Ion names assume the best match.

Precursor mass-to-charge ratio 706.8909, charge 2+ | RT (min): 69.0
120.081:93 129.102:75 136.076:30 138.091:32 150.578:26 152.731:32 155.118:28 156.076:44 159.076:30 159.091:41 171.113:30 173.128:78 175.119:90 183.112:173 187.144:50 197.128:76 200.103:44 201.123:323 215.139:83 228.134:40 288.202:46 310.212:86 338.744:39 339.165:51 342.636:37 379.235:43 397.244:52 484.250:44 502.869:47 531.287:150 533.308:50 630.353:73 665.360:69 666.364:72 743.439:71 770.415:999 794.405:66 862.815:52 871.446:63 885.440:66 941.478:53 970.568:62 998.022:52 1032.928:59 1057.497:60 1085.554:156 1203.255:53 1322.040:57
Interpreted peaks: y7 = 770.415; int(LS) = 201.123; int(LS-18) = 183.112; y10 = 1085.554; y1 = 175.119; b3-18 = 310.212; b2 = 215.139; int(LS-28) = 173.128; b2-18 = 197.128; y8 = 885.440; b4-18 = 397.244; a2 = 187.144; y2 = 288.202
Putative IDs:
1. LTLSLDPGAEQLR, probability 0.99
Mods: none | Molecular formula: C61H105N17O21 | Theoretical neutral mass: 1411.7671 Da | Error: +0.1 ppm | Matched intensity: 55% | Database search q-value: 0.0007

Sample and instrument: organism=Candidatus Thiodictyon syntrophicum str. Cad16. Purple sulfur bacterium str. Cad16T cultures were incubated in dialysis bags in the Lake Cadagno chemocline for three months. Samples were taken during day (light) and night (dark) to compare the proteome by label-free quantitative proteomics. The sample: strain: Cad16T; genome: GCA_002813775.1; material: cells from in situ dialysis bag culture; medium: autotrophic Pfennig's medium II; setting: Lake Cadagno chemocline, in situ. The peptides result from digestion with trypsin. The mass spectrometer used was Q Exactive, with HCD as the fragmentation method.